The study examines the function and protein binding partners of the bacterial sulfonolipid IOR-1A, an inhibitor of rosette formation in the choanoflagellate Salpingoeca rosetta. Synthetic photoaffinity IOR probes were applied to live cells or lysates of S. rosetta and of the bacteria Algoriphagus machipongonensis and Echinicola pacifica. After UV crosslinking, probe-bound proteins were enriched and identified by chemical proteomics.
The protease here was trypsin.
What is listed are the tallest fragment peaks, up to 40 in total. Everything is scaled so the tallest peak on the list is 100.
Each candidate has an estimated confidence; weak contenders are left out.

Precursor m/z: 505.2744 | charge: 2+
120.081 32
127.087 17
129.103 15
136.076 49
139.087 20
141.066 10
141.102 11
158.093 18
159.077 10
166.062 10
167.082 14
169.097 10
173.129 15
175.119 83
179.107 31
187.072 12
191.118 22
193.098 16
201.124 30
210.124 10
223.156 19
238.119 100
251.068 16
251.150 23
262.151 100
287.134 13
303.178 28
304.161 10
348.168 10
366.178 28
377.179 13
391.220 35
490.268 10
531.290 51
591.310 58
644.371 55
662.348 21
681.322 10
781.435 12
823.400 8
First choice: DLHLVEQR (very strong, 99%)
Chemical formula: C43H72N14O14 | Calculated monoisotopic mass: 1008.5352 Da | Explained intensity: 33% | Backbone bonds with an ion: 5 of 7 | From protein: tRNA wybutosine-synthesizing protein 4 (PTSG_08320, F2UJC8) | Taxon: Salpingoeca rosetta | Observed mass: 1008.534 Da | Order not shown by the fragments: D1-L2, V5-E6
Fragment assignments: {"y1-NH3": 158.093, "y1": 175.119, "a2": 201.124, "y2": 303.178, "b3-H2O": 348.168, "b3": 366.178, "y6(2+)": 391.220, "y4": 531.290, "y5": 644.371, "y6": 781.435}